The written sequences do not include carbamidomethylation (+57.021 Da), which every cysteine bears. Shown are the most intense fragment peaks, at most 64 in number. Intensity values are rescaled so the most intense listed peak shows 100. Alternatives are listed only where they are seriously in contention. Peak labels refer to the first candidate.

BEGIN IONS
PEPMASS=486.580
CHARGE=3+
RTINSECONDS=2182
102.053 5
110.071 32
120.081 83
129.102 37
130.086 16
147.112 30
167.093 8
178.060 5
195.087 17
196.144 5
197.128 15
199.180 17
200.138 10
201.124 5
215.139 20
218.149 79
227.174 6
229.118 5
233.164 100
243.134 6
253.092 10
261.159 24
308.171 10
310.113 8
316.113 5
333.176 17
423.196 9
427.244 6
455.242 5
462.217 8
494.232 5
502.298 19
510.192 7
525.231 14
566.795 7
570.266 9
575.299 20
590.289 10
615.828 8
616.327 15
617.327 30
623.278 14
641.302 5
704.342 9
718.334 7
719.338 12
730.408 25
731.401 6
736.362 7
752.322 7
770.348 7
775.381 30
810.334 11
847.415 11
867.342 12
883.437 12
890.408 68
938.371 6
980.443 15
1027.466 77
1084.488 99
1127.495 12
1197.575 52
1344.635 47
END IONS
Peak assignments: {"233.164": "a2", "1084.488": "y10", "120.081": "immonium F", "218.149": "y2", "1027.466": "y9", "890.408": "y8", "1197.575": "y11", "1344.635": "y12", "129.102": "y1-H2O", "110.071": "immonium H", "147.112": "y1", "775.381": "y7", "261.159": "b2", "215.139": "EL-CO internal", "575.299": "y5", "333.176": "y3", "195.087": "GH internal", "130.086": "y1-NH3", "883.437": "b8", "308.171": "LGH internal", "253.092": "HD internal", "590.289": "y11-H2O++", "200.138": "y2-H2O", "423.196": "LGHD internal", "704.342": "y6", "462.217": "y4", "167.093": "y3++", "310.113": "GHD internal", "243.134": "EL internal", "201.124": "y2-NH3", "455.242": "FLGH internal", "316.113": "DAE internal"}
Matches:
1. IFLGHDAELEDAK | 0.99
Modified residues: none; Chemical formula: C65H100N16O22; Calculated monoisotopic mass: 1456.7198 Da; Source protein: NAD(+) diphosphatase (SMACR_06704, A0A8S8ZWD5); Residues: 380-392; Taxon: Sordaria macrospora; Precursor neutral mass: 1456.718 Da; Order not shown by the fragments: none

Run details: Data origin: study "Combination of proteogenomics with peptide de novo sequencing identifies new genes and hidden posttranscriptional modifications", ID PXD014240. Sample from Sordaria macrospora. Recorded for this sample: strain: R19027 (wild type); genotype: wild type; genome: PRJNA391581; material: mycelium; time: 7 days; medium: BMM liquid medium; method: trypsin digestion, pH 8. The enzyme used for digestion was trypsin.